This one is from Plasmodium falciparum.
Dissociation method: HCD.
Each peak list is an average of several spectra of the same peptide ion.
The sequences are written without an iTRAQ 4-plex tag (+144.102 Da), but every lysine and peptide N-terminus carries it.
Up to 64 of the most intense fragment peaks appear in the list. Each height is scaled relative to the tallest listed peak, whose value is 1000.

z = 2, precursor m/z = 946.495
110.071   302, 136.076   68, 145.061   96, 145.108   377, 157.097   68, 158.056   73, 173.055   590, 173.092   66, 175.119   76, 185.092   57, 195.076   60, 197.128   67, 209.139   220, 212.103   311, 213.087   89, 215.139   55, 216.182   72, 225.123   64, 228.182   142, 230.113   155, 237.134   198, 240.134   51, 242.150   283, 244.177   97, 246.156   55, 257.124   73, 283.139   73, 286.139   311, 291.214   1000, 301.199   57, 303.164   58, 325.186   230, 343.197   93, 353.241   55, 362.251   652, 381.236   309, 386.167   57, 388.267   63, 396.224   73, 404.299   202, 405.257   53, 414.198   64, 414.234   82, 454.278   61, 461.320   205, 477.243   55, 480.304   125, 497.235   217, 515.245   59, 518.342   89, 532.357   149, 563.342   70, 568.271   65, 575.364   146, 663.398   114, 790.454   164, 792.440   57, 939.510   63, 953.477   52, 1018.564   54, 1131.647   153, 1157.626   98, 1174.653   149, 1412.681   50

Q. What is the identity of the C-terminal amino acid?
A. It is lysine (K).

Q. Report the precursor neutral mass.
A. Multiplying (m/z − 1.00728) by 2 gives a neutral mass of 1890.975 Da.

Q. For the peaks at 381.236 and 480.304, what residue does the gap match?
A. The residue matching the gap of 99.068 is valine (V), residue mass 99.068.

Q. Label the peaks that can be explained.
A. 291.214 y1 +K; 362.251 y2 +A; 461.320 y3 +V; 532.357 y4 +A; 663.398 y5 +M; 792.440 y6 +E; 939.510 y7 +F; 1412.681 y11; 244.177 b1 +V; 381.236 b2 +H; 480.304 b3 +V; 953.477 b7; 477.243 b7++; 563.342 b4-H2O; 216.182 a1; 353.241 a2; 242.150 int. AVA; 110.071 immonium H; 145.108 tag ion

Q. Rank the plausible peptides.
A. VHVTQEDFEMAVAK
Confidence: firm, 99%

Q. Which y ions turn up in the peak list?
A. y1, y2, y3, y4, y5, y6, y7 and y11.

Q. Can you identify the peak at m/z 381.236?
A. You are looking at b2 at m/z 381.236, which corresponds to the first 2 residues (VH), charge 1+.